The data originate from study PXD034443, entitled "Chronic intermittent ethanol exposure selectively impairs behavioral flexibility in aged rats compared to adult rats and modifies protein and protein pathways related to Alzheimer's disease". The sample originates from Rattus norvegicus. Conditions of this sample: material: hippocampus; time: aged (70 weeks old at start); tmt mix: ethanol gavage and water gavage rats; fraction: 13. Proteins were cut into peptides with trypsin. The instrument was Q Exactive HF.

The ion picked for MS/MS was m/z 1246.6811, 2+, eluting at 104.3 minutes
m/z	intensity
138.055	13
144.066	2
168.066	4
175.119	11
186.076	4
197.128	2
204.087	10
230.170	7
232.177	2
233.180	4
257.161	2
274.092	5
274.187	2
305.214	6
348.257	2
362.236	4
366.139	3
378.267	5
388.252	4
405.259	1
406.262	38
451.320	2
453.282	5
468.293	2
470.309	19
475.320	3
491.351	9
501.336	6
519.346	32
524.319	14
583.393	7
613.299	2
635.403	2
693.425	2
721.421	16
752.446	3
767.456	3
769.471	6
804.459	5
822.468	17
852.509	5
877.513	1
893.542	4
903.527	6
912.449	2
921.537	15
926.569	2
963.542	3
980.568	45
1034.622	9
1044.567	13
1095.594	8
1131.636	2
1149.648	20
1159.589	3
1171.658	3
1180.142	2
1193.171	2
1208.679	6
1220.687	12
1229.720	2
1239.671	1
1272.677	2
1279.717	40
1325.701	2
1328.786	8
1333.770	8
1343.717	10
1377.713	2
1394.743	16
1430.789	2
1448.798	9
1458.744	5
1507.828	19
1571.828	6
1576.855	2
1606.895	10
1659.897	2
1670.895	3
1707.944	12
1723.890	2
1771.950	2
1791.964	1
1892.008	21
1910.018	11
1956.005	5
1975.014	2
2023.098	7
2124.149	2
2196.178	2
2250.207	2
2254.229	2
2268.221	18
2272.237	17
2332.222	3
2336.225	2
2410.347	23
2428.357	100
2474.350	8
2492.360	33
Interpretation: (+304.21)-TLW(+15.99)TVLDAIDQM(+15.99)WLPVVR, probability 0.90
PTMs: a TMTpro tag on the N-terminus, oxidation on W3 and oxidation on M12
Chemical formula: C109[13C]7H183N25[15N]2O31S
Precursor mass error: +0.3 ppm
Protein: Phosphoglycerate mutase 1 (Pgam1, P25113)
Location: 66-83
Protein's organism: Rattus norvegicus
Neutral mass: 2491.348 Da
Order not shown by the fragments: P15-V16
Peaks accounted for:
- 175.12: y1
- 257.16: y2-NH3
- 274.19: y2
- 305.21: tag ion
- 378.27: a1
- 406.26: b1
- 453.28: y4-NH3
- 470.31: y4
- 491.35: a2
- 501.34: b2-H2O
- 519.35: b2
- 583.39: y5
- 693.43: a3
- 721.42: b3
- 752.45: y6-NH3
- 769.47: y6
- 804.46: b4-H2O
- 822.47: b4
- 852.51: y7-CH4SO
- 893.54: a5
- 903.53: b5-H2O
- 921.54: b5
- 980.57: y8-CH4SO
- 1034.62: b6
- 1044.57: y8
- 1095.59: y9-CH4SO
- 1131.64: b7-H2O
- 1149.65: b7
- 1159.59: y9
- 1208.68: y10-CH4SO
- 1220.69: b8
- 1272.68: y10
- 1279.72: y11-CH4SO
- 1325.70: y11-H2O
- 1333.77: b9
- 1343.72: y11
- 1394.74: y12-CH4SO
- 1430.79: b10-H2O
- 1448.80: b10
- 1458.74: y12
- 1507.83: y13-CH4SO
- 1571.83: y13
- 1576.86: b11
- 1606.90: y14-CH4SO
- 1659.90: b12-CH4SO
- 1670.90: y14
- 1707.94: y15-CH4SO
- 1723.89: b12
- 1771.95: y15
- 1910.02: y16-CH4SO
- 1956.01: y16-H2O
- 2023.10: y17-CH4SO
- 2492.36: parent